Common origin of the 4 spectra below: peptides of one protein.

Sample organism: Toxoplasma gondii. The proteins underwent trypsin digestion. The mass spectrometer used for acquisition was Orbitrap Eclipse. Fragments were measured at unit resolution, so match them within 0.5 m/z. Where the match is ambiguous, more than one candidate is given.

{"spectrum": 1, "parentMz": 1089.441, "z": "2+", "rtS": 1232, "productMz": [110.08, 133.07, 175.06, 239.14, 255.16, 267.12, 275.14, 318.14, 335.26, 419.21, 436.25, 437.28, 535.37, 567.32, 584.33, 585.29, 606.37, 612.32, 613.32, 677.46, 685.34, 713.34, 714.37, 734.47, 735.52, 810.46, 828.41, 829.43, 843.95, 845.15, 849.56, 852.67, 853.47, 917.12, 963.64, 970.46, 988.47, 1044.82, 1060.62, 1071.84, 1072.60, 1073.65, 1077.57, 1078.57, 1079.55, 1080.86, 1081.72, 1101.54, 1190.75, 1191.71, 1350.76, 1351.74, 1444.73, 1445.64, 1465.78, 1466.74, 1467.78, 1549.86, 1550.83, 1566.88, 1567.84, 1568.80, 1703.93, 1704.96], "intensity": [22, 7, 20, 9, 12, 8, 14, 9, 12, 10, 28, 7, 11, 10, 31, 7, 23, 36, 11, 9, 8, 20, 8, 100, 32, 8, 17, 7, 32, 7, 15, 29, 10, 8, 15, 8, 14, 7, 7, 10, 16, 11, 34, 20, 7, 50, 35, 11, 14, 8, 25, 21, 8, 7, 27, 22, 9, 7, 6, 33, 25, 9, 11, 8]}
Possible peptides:
1. GGC[Carbamidomethyl]AEHTDC[Carbamidomethyl]INNDGAAVTC[Carbamidomethyl]R (99%)
Labelled peaks: [(734.47, "y7"), (1080.86, "parent-H2O 2+"), (612.32, "b6"), (1077.57, "y10"), (1566.88, "y14"), (735.52, "y7 13C"), (584.33, "a6"), (852.67, "y15 2+"), (436.25, "y3"), (1465.78, "y13"), (1350.76, "y12"), (1567.84, "y14 13C"), (606.37, "y5"), (1466.74, "y13 13C"), (110.08, "imm H"), (1351.74, "y12 13C"), (1078.57, "y10 13C"), (713.34, "b7"), (828.41, "b8"), (963.64, "y9"), (849.56, "y8"), (988.47, "b9"), (275.14, "b3"), (1190.75, "y11"), (335.26, "y2"), (1703.93, "y15"), (1101.54, "b10"), (613.32, "b6 13C"), (535.37, "y4"), (419.21, "y3-NH3"), (677.46, "y6"), (318.14, "a4 or y2-NH3"), (1444.73, "b13"), (1191.71, "y11 13C"), (970.46, "b9-H2O"), (685.34, "a7"), (810.46, "b8-H2O"), (1704.96, "y15 13C"), (917.12, "y16 2+"), (714.37, "b7 13C"), (1445.64, "b13 13C"), (1060.62, "y10-NH3"), (829.43, "b8 13C"), (1549.86, "y14-NH3"), (437.28, "y3 13C"), (1550.83, "y14-NH3 13C")]

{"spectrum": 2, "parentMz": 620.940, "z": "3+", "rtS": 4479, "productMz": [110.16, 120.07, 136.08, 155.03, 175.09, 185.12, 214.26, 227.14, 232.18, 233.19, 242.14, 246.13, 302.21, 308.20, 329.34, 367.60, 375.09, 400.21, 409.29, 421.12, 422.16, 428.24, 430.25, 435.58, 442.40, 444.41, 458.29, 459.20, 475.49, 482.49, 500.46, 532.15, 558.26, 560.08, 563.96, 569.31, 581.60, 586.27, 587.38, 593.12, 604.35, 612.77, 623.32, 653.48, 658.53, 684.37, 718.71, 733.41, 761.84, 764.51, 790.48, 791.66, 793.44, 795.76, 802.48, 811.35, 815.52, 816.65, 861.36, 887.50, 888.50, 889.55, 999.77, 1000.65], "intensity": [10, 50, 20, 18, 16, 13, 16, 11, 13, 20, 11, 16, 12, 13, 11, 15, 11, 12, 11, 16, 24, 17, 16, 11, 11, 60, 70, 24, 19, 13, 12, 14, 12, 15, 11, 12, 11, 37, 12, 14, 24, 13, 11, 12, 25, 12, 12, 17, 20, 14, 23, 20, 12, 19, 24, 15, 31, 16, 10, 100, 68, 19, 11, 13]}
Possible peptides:
1. EFYC[Carbamidomethyl]TC[Carbamidomethyl]LPGFQPEGR (99%)
Labelled peaks: [(887.50, "y8"), (458.29, "y4"), (888.50, "y8 13C"), (444.41, "y8 2+"), (120.07, "imm F"), (586.27, "y5"), (815.52, "b13 2+"), (459.20, "y4 13C"), (790.48, "y7"), (136.08, "imm Y"), (733.41, "y6"), (175.09, "y1"), (1000.65, "y9"), (232.18, "y2"), (587.38, "y5 13C"), (569.31, "y5-NH3"), (861.36, "b6")]

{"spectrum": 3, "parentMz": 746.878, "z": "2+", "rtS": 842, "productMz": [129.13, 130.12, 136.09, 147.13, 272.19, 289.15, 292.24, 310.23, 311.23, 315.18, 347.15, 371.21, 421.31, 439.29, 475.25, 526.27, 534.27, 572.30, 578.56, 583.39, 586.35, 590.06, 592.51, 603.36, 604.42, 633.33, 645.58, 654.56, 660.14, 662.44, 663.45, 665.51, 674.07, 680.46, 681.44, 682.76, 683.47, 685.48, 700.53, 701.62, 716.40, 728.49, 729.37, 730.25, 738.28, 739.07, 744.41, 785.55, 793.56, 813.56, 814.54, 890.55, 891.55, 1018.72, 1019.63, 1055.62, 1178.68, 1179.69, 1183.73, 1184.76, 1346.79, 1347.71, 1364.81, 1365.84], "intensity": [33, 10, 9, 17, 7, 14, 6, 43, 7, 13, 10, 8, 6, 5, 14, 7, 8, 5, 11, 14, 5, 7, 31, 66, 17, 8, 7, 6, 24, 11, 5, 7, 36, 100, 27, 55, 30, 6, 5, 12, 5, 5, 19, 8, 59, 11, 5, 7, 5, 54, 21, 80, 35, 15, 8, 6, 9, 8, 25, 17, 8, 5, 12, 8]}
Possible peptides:
1. KGEC[Carbamidomethyl]KPLPGSEYK (99%)
Labelled peaks: [(680.46, "y6"), (890.55, "y8"), (603.36, "b5"), (738.28, "parent-H2O 2+"), (682.76, "y12 2+"), (813.56, "b7"), (310.23, "y2"), (674.07, "b12 2+ or y12-H2O 2+"), (891.55, "y8 13C"), (129.13, "y1-H2O"), (592.51, "b11 2+"), (681.44, "y6 13C"), (1183.73, "b11"), (814.54, "b7 13C"), (604.42, "b5 13C"), (147.13, "y1"), (1184.76, "b11 13C"), (1018.72, "y9"), (475.25, "b4"), (583.39, "y5"), (315.18, "b3"), (1364.81, "y12"), (662.44, "y6-H2O"), (136.09, "imm Y"), (1178.68, "y10"), (1365.84, "y12 13C"), (1346.79, "b12"), (1019.63, "y9 13C"), (1179.69, "y10 13C"), (645.58, "y11-H2O 2+"), (526.27, "y4"), (785.55, "a7"), (590.06, "y10 2+"), (654.56, "y11 2+"), (292.24, "y2-H2O"), (421.31, "y3-H2O"), (586.35, "b5-NH3"), (439.29, "y3"), (700.53, "b6"), (793.56, "y7")]

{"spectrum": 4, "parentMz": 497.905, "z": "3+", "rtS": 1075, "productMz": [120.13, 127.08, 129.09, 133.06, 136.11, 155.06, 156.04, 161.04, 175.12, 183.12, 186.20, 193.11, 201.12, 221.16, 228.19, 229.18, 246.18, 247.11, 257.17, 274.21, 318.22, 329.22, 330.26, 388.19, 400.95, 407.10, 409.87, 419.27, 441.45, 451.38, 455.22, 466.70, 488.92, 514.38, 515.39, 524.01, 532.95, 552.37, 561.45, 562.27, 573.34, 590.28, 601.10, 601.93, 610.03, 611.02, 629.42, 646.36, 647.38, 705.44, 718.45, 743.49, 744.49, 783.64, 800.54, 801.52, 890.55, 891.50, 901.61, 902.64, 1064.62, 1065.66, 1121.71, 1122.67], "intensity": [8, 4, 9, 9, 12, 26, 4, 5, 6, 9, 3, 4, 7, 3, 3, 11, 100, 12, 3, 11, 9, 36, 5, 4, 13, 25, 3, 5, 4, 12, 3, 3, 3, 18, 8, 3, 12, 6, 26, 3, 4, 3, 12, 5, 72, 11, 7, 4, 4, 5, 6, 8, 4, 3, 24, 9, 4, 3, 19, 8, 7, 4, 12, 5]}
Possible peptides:
1. C[Carbamidomethyl]LPGYTGNDGKPGR (99%)
Labelled peaks: [(246.18, "a2"), (610.03, "y12 2+"), (329.22, "y3"), (561.45, "y11 2+"), (407.10, "y12 3+"), (800.54, "y8"), (901.61, "y9"), (514.38, "y5"), (400.95, "y8 2+"), (532.95, "y10 2+"), (451.38, "y9 2+"), (136.11, "imm Y"), (601.10, "y12-H2O 2+"), (1121.71, "y11"), (229.18, "y4 2+"), (274.21, "b2"), (801.52, "y8 13C"), (133.06, "a1"), (902.64, "y9 13C"), (743.49, "y7"), (515.39, "y5 13C"), (629.42, "y6"), (1064.62, "y10"), (175.12, "y1"), (1122.67, "y11 13C"), (1065.66, "y10 13C"), (744.49, "y7 13C")]

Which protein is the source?
Microneme protein MIC7 (MIC7, A0A125YX17).

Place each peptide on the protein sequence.
EFYCTCLPGFQPEGR (33-47), GGCAEHTDCINNDGAAVTCR (108-127), CLPGYTGNDGKPGR (128-141), KGECKPLPGSEYK (225-237).

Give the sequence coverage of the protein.
62 of 340 residues (18%).